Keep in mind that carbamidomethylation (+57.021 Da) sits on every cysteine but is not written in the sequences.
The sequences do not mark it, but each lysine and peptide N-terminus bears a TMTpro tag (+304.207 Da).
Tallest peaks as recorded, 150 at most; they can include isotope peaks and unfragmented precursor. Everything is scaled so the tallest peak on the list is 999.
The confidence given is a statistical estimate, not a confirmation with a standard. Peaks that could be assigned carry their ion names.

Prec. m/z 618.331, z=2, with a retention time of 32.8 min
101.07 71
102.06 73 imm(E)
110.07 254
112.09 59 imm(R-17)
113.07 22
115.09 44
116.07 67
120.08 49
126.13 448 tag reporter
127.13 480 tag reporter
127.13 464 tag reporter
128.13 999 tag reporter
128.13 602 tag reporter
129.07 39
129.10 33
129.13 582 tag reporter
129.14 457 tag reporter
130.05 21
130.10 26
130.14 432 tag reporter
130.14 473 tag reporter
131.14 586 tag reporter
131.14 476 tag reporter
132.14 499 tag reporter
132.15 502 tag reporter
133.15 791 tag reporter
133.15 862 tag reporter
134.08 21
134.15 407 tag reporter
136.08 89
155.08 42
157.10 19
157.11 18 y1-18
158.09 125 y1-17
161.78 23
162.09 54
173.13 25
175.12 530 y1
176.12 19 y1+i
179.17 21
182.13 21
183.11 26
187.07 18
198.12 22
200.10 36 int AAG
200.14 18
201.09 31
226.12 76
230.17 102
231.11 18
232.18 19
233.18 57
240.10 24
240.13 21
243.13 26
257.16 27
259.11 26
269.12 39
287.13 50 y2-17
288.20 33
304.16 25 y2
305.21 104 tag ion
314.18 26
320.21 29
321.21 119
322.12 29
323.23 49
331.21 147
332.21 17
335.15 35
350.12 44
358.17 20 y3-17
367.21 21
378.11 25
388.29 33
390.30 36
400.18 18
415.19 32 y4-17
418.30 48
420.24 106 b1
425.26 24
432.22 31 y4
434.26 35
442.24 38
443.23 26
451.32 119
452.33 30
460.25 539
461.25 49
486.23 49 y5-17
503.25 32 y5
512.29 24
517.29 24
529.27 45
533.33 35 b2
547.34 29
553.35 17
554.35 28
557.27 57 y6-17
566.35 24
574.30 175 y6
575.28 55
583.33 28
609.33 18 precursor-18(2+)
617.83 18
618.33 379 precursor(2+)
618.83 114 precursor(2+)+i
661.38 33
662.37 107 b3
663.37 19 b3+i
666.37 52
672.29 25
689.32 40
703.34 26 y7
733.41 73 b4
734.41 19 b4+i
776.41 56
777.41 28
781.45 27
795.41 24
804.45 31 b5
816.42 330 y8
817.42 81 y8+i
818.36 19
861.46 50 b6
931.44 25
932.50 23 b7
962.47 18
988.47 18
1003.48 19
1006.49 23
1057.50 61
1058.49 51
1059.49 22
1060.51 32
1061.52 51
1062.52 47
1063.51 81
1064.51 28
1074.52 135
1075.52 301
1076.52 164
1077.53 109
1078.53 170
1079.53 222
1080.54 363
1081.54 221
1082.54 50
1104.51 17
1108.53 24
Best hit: DLEAAGAER (secure, 99%)
Modifications: only the fixed ones
Elemental formula: C45[13C]7H87N13[15N]2O19
Matched intensity: 67%
Backbone bonds with an ion: 8 of 8
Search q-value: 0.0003
From protein: G protein-regulated inducer of neurite outgrowth 1 (GPRIN1, Q7Z2K8)
Residues: 767-775
Species: Homo sapiens
Measured neutral mass: 1234.647 Da
Order not shown by the fragments: none

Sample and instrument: The material is from Homo sapiens. The sample: strain: PC3; fraction: 18. Proteolysis: trypsin. Recorded with HCD fragmentation (instrument: Q Exactive).